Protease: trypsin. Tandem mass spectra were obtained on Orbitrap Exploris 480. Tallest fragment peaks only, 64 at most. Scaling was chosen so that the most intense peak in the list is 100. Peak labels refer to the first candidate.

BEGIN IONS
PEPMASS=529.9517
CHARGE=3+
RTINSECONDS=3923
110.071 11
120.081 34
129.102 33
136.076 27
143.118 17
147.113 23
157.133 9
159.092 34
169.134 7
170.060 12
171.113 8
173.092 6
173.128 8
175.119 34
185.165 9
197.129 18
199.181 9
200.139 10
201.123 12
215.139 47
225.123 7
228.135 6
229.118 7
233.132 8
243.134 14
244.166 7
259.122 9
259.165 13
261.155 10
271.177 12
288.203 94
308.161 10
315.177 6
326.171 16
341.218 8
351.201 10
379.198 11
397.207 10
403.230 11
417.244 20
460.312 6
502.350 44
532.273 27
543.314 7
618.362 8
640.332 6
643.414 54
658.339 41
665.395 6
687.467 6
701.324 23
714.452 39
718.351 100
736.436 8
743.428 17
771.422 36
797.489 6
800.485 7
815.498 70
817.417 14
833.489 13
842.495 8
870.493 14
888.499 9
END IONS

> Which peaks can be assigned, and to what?
159.092 imm(W) | 175.119 y_1 | 271.177 y_2-NH3 | 288.203 y_2 | 403.230 y_3 | 532.273 y_4 | 543.314 b_5 | 640.332 b_6-H2O | 658.339 b_6 | 701.324 y_5-NH3 | 718.351 y_5 | 743.428 a_7 | 771.422 b_7 | 817.417 y_6 | 842.495 a_8 | 870.493 b_8

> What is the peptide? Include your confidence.
- KLSVDDLVWEDIR | 0.99

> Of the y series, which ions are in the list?
y1, y2, y3, y4, y5 and y6.

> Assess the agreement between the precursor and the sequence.
The m/z calculates to 529.9508, so the error is +1.8 ppm.

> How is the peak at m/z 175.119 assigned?
mz=175.119; ion=y_1; description=the last residue (R), charge 1+